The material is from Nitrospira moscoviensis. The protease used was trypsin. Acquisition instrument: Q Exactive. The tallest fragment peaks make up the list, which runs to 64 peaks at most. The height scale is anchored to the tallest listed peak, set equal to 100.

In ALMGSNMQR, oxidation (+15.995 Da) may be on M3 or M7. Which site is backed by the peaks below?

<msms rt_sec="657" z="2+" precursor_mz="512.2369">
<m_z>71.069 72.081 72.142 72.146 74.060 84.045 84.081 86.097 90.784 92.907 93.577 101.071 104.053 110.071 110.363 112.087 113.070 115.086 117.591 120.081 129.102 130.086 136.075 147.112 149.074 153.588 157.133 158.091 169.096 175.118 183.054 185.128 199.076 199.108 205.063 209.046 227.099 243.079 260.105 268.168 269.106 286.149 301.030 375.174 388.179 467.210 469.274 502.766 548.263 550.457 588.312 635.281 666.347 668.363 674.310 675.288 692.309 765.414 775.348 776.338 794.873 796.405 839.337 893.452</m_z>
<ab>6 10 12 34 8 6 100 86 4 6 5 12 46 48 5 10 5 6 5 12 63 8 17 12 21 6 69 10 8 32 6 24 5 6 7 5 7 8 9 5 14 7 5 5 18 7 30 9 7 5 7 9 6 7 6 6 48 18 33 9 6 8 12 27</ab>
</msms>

Modified at M3: ALM[Oxidation]GSNMQR. Ion(s) y4+ at 548.263, y5+ at 635.281 and y6+ at 692.309: match for M3, no match for M7.

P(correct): 99%
Interpreted peaks:
imm(L/I): 86.097
a2+: 157.133
y6+: 692.309
imm(M): 104.053
y7-CH4SO+: 775.348
y1+: 175.118
b2+: 185.128
imm(Q): 101.071
y7+: 839.337
y1-NH3+: 158.091
imm(R-NH3): 112.087
y5+: 635.281
y4+: 548.263
y2-NH3+: 286.149
y6-NH3+: 675.288
y6-H2O+: 674.310
imm(Q-NH3): 84.045